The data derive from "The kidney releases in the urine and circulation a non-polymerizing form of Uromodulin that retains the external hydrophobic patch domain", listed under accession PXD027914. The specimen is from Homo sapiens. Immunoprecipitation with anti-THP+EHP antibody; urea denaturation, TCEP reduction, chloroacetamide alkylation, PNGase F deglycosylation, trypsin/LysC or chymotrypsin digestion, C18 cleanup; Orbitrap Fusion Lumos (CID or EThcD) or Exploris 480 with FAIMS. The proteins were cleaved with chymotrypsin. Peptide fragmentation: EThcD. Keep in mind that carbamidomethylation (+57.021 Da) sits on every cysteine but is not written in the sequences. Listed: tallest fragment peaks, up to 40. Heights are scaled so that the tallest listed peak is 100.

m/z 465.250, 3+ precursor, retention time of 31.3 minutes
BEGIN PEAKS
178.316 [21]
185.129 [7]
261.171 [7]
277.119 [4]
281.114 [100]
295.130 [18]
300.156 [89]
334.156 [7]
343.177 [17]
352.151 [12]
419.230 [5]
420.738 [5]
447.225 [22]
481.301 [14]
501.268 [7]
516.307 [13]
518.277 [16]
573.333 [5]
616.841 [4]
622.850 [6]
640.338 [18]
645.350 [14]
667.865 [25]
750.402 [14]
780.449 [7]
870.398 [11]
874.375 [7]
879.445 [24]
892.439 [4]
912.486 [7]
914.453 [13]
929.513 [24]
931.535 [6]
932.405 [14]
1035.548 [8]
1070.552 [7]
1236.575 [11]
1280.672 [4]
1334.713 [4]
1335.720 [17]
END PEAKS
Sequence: HLGRDPGERFPL
ID confidence: confident, 99%
Chemical formula: C62H96N20O17
Theoretical neutral mass: 1392.7262 Da
Explained intensity: 23%
Bond coverage: 6 of 11
Protein: N-acetylgalactosamine-6-sulfatase (GALNS, P34059)
Position in protein: 443-454
Protein's organism: Homo sapiens
Residues the ladder does not order: H1-G3, D5-G7, F10-P11
Fragment annotation:
c8: 879.445
c11 2+: 640.338
c9 2+: 518.277
c4: 481.301
z5: 645.350
c7: 750.402
z4: 516.307
z8: 914.453
c9: 1035.548
z9: 1070.552